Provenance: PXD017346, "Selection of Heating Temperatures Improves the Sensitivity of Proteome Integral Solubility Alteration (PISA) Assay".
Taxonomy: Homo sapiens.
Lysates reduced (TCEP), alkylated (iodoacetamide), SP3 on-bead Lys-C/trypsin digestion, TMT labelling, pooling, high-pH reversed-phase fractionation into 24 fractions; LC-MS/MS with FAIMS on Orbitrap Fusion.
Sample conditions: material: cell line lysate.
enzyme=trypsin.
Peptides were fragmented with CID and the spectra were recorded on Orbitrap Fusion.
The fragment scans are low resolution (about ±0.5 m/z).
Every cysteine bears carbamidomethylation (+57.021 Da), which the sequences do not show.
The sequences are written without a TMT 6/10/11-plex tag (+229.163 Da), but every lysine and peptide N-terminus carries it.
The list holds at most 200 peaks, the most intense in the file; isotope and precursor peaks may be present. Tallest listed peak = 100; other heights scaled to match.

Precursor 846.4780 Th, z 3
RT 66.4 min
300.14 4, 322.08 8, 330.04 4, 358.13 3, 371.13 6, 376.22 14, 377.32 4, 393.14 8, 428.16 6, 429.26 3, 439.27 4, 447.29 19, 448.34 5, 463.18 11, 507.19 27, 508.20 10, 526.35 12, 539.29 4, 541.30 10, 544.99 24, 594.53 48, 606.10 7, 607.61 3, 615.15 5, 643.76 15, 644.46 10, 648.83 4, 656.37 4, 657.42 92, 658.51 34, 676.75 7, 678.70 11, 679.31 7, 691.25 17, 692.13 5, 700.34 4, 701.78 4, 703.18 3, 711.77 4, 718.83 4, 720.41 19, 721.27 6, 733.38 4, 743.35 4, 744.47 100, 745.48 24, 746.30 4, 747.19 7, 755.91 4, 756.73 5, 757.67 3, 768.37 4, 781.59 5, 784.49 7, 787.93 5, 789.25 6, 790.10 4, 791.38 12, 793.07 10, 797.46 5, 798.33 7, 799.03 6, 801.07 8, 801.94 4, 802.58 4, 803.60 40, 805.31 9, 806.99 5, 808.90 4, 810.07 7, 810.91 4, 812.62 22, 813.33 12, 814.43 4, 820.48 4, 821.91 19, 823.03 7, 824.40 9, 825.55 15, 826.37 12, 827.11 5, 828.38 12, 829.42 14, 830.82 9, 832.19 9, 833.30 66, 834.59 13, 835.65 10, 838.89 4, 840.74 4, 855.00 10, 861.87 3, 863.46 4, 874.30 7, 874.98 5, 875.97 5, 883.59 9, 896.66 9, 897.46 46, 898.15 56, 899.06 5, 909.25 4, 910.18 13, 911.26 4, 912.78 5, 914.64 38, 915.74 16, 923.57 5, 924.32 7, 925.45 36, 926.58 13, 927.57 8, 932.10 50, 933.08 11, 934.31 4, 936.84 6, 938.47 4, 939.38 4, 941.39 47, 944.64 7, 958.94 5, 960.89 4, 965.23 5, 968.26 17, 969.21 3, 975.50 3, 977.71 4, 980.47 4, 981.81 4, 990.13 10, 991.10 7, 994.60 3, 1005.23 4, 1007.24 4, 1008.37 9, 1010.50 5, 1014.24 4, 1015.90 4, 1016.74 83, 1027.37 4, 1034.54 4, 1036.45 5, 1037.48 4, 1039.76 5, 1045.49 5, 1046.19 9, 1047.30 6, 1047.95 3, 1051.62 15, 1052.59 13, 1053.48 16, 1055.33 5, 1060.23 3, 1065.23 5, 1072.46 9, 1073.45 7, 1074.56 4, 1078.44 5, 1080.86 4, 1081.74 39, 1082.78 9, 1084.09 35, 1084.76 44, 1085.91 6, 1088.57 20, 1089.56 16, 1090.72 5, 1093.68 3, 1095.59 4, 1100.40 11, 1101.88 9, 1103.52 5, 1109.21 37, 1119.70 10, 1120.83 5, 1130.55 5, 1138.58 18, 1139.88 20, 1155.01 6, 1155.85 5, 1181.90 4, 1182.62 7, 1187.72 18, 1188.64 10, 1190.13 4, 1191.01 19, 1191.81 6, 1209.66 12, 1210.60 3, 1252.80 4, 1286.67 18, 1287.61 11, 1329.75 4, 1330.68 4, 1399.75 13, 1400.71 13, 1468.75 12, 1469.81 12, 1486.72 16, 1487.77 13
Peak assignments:
y1 376.22
y2 447.29
y4 657.42
y5 744.47
y7 914.64
y8 1051.62
y8^2 526.35
y9 1138.58
b4 691.25
b6 925.45
b7 1088.57
b8 1187.72
b8^2 594.53
b9 1286.67
b9^2 643.76
b10 1399.75
b11 1486.72
b12^2 812.62
b14^2 897.46
b15^2 941.39
b18^2 1081.74
y6-H2O 825.55
b11-H2O 1468.75
b12-H2O^2 803.60
b15-H2O^2 932.10
b17^2 or y17-H2O^2 1046.19
y1 13C 377.32
y2 13C 448.34
y4 13C 658.51
b4 13C 692.13
y5 13C 745.48
y7 13C 915.74
b6 13C 926.58
b7 13C 1089.56
b8 13C 1188.64
b9 13C 1287.61
b10 13C 1400.71
b11-H2O 13C 1469.81
b11 13C 1487.77
Matches:
1. QAFDYAYVVLSHAVSPIAK | near certain, 99%
Calculated mass: 2536.4095 Da | Error: +1.0 ppm | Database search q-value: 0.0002 | From protein: Terminal nucleotidyltransferase 4B (TENT4B, Q8NDF8) | Neutral mass: 2536.412 Da